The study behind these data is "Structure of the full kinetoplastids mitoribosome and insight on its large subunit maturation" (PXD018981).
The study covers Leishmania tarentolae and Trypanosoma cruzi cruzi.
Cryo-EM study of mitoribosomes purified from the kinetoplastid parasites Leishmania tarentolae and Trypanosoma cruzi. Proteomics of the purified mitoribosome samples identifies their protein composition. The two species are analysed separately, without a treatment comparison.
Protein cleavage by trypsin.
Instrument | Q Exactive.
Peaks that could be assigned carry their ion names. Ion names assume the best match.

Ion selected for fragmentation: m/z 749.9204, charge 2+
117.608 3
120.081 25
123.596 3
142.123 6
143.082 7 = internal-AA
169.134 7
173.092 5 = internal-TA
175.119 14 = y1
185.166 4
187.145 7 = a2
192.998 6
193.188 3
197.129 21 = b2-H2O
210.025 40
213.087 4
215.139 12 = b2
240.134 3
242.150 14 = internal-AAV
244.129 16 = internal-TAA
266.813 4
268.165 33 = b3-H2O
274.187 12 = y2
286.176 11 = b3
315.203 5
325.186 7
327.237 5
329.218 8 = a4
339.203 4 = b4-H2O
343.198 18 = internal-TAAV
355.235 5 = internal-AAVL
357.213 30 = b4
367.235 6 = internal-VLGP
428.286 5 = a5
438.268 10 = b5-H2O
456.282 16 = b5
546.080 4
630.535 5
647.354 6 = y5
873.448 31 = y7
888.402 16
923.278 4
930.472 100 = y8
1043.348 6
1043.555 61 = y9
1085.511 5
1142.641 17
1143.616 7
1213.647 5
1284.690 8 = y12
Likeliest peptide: LTAAVLGPELMEVR [confident, 99%]
Modified residues: none | Formula: C66H115N17O20S | Precursor error: +2.5 ppm | Neutral mass: 1497.826 Da | Order taken from the database: L1-T2, P8-E9, L10-E12